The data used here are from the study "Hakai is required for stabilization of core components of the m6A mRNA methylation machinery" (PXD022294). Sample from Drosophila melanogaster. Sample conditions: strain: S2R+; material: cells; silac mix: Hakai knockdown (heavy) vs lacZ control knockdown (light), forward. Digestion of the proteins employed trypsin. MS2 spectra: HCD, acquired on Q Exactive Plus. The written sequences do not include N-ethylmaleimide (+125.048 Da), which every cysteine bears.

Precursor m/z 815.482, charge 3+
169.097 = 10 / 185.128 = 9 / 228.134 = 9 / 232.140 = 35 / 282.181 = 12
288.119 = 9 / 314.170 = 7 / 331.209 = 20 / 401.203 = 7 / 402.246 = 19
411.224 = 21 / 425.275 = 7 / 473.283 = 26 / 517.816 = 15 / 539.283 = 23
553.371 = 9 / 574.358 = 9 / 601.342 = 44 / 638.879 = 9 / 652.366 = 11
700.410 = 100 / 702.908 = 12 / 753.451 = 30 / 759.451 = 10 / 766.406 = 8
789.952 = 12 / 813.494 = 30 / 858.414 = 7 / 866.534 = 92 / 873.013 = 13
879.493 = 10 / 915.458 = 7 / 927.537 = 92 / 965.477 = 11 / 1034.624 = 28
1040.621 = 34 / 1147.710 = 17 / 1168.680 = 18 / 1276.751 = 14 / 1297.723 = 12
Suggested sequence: LAEKPTIIPALEQLNIVQAAVGR
Conf.: confident
Mods: none; Molecular formula: C110H190N30O32; Theoretical neutral mass: 2443.4162 Da; Bonds covered: 16 of 22; Protein match: CG9135 protein (Dmel\CG9135, Q9VMI5); Protein's organism: Drosophila melanogaster; Precursor neutral mass: 2443.424 Da
Peak identities: 169.097 is int(PA); 185.128 is b2; 228.134 is int(LN); 232.140 is y2; 282.181 is int(IPA); 314.170 is b3; 331.209 is y3; 402.246 is y4; 411.224 is int(PALE); 425.275 is int(PTII); 473.283 is y5; 517.816 is b10++; 539.283 is int(PALEQ); 574.358 is b11++; 601.342 is y6; 638.879 is b12++; 652.366 is int(PALEQL); 700.410 is y7; 702.908 is b13++; 753.451 is b7; 759.451 is b14++; 789.952 is y15++; 813.494 is y8; 866.534 is b8; 873.013 is b16++; 927.537 is y9; 1034.624 is b10; 1040.621 is y10; 1147.710 is b11; 1168.680 is y11; 1276.751 is b12; 1297.723 is y12